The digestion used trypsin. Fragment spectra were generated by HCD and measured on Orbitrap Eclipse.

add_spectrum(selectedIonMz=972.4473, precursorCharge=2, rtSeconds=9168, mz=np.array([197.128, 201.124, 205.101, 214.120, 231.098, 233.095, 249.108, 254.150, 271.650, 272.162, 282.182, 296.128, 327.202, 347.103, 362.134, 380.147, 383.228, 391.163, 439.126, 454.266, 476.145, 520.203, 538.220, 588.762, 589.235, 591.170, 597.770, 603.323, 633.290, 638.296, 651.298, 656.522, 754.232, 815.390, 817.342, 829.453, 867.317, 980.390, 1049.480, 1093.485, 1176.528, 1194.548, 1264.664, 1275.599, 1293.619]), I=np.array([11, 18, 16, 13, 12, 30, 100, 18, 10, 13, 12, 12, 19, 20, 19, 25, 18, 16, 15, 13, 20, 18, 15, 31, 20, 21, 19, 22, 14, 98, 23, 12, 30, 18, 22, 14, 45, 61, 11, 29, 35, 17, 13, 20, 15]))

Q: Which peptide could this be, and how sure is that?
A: YDC[Carbamidomethyl]GEEILITVLSAMTE
Est. probability: 0.99
Could also be: none in contention

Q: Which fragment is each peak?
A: 249.108 y2; 380.147 y3; 538.220 y5; 651.298 y6; 439.126 b3; 754.232 b6; 867.317 b7; 980.390 b8; 1093.485 b9; 1194.548 b10; 1293.619 b11; 231.098 y2-H2O; 362.134 y3-H2O; 520.203 y5-H2O; 633.290 y6-H2O; 1176.528 b10-H2O; 1275.599 b11-H2O; 201.124 internal-TV; 205.101 internal-MT-CO; 233.095 internal-MT; 254.150 internal-LSA-H2O; 272.162 internal-LSA; 347.103 internal-C[Carbamidomethyl]GE; 391.163 internal-SAMT; 476.145 internal-C[Carbamidomethyl]GEE